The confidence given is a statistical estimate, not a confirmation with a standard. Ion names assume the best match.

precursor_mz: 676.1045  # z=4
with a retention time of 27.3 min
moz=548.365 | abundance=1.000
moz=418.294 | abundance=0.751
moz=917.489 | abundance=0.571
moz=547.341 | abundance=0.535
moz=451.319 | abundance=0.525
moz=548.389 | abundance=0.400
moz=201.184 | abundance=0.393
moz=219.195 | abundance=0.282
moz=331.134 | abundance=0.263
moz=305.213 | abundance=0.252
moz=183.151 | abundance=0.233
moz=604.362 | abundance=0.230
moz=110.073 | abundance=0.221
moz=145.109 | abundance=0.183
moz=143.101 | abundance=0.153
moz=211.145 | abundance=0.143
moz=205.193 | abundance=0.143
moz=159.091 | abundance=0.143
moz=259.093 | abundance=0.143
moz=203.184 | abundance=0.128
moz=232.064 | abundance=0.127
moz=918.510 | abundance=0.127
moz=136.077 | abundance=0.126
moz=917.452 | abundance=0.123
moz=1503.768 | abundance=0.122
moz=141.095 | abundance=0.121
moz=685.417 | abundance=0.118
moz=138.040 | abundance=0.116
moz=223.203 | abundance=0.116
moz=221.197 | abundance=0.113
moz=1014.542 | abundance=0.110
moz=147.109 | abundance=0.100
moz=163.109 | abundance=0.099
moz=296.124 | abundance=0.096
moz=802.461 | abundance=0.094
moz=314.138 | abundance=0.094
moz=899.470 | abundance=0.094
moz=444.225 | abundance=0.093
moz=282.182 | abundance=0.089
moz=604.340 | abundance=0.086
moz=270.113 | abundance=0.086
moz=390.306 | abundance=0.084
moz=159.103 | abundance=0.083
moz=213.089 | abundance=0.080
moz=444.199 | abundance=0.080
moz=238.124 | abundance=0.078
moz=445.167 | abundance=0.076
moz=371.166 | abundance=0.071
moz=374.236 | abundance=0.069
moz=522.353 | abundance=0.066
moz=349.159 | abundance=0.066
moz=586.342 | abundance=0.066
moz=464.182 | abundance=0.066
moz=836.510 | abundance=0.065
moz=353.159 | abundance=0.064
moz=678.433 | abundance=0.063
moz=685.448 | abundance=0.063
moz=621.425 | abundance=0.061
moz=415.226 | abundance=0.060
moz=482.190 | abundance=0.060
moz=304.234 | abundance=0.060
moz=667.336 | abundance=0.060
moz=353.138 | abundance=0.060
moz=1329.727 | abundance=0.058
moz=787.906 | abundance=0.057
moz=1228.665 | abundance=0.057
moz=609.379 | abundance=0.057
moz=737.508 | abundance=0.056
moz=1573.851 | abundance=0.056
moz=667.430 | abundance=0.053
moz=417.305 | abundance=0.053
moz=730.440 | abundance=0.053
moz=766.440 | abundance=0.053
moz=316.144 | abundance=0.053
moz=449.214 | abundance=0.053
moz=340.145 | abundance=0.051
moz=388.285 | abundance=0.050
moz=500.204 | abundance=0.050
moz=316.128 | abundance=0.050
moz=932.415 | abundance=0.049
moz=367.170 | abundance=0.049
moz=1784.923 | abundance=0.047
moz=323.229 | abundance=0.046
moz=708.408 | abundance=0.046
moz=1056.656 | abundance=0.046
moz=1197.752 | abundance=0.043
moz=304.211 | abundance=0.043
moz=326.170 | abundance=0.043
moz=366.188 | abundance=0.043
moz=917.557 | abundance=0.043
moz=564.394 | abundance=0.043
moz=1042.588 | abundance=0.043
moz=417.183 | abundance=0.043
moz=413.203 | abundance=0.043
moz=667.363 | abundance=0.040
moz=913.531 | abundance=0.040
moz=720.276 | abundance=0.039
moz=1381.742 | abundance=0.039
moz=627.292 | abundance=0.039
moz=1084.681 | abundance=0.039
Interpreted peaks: 451.319 -> y1 +K[+304.2054], 548.365 -> y2 +P, 685.417 -> y3 +H, 913.531 -> y5 +EV, 1042.588 -> y6 +E, 1228.665 -> y7 +W, 1329.727 -> y8 +T, 1503.768 -> y10 +SS, 787.906 -> y11^2 +A, 1784.923 -> y13 +PL, 418.294 -> b1 +[+304.2054]-I, 547.341 -> b2 +E, 604.362 -> b3 +G, 802.461 -> b5 +PT, 917.489 -> b6 +D, 1014.542 -> b7 +P, 586.342 -> b3-18, 899.470 -> b6-18, 390.306 -> a1, 183.151 -> int. PL-28, 211.145 -> int. PL, 213.089 -> int. DP, 259.093 -> int. EE, 282.182 -> int. PLA, 316.128 -> int. WE, 326.170 -> int. DPL, 110.073 -> imm(H), 159.091 -> imm(W), 305.213 -> intact tag
Peptide call: [+304.2054]-IEGPTDPLASSTWEEVHPK[+304.2054]
P(correct): 99%
Mods: an iTRAQ 8-plex tag on the N-terminus and an iTRAQ 8-plex tag on K19; Elemental formula: C107[13C]14H189N29[15N]2O38; Calculated mass: 2700.4220 Da; Precursor mass error: -12.2 ppm; Explained intensity: 49%; Backbone bonds with an ion: 15 of 18; Neutral mass: 2700.389 Da

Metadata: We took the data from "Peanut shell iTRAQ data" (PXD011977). Sample source (organism): Arachis hypogaea. Proteins were digested with trypsin. Measured on TripleTOF 5600.